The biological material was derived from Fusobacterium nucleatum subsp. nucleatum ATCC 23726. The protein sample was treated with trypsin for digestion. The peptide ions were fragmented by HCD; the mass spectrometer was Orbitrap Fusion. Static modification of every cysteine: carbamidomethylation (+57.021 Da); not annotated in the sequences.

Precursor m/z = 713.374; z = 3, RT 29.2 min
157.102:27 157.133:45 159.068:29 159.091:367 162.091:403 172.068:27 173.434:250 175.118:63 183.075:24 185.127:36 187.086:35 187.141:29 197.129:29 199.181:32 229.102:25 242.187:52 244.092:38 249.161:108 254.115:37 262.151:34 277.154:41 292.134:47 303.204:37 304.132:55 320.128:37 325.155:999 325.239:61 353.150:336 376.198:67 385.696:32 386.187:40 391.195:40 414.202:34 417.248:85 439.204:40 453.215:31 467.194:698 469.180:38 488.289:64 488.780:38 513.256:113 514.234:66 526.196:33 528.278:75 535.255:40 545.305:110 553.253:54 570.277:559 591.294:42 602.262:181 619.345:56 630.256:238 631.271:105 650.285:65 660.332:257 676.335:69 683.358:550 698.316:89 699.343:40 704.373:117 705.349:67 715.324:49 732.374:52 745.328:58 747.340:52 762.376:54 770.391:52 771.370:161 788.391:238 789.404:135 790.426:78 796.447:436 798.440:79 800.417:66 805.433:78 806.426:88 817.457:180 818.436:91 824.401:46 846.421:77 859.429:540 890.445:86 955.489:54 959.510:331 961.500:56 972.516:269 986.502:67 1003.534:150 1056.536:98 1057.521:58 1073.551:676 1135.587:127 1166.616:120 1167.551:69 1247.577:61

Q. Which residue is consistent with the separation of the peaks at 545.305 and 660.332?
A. Between the peaks lies a gap of 115.027, matching aspartate (D), for which the residue mass is 115.027.

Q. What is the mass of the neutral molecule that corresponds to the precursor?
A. In daltons, 2137.100, from (m/z − 1.00728) × 3.

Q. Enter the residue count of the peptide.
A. Length: 18 residues.

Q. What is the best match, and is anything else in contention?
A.
* IKYQGNLWYLAQDQNGVK 99%

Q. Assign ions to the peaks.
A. y3 +GVK = 303.204; y4 +N = 417.248; y5 +Q = 545.305; y6 +D = 660.332; y7 +Q = 788.391; y8 +A = 859.429; y9 +L = 972.516; y10 +Y = 1135.587; b2 +IK = 242.187; b6 = 704.373; b7 +L = 817.457; b8 +W = 1003.534; b9 +Y = 1166.616; y5-NH3 = 528.278; y7-H2O = 770.391; y7-NH3 = 771.370; y7-H2O(2+) = 385.696; y7-NH3(2+) = 386.187; y9-NH3 = 955.489; b8-NH3 = 986.502; imm W = 159.091

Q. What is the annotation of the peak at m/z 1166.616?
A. The identity of the m/z 1166.616 peak is b9: the first 9 residues (IKYQGNLWY), charge 1+.